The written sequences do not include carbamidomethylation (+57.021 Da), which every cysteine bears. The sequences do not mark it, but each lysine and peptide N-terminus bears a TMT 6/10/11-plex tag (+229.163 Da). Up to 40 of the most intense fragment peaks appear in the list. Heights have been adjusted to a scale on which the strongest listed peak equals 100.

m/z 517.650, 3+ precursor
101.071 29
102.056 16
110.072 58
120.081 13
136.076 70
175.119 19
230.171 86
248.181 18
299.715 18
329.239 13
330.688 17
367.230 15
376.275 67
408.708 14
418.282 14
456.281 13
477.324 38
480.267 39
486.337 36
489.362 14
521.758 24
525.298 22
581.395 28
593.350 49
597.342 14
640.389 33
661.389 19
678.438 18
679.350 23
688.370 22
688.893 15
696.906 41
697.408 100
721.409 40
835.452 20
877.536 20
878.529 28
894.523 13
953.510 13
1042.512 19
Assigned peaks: y1 = 376.275, y2 = 477.324, y3 = 640.389, y6 = 953.510, b1 = 329.239, b3++ = 299.715, b6++ = 456.281, b3-NH3 = 581.395, b6-NH3 = 894.523, Imm-E = 102.056, Imm-Y = 136.076, whole tag = 230.171
Candidates:
  VLRPSEYTK: confident
Modifications: only the fixed ones
Theoretical neutral mass: 1549.9234 Da
Explained intensity: 35%
From protein: Synaptotagmin-like protein 4 (Sytl4, Q8VHQ7)
Organism: Rattus norvegicus
Residues the ladder does not order: L2-R3, P4-E6

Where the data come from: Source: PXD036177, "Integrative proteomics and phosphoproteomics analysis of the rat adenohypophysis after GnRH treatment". Organism of origin: Rattus norvegicus. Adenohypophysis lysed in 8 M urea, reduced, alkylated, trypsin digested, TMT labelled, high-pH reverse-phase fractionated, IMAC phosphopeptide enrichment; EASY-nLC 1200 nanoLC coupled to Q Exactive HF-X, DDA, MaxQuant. Conditions of this sample: material: adenohypophysis; multiplexed conditions: negative control and GnRH (gonadorelin) treated. The enzyme used for digestion was trypsin. Fragmentation method: HCD.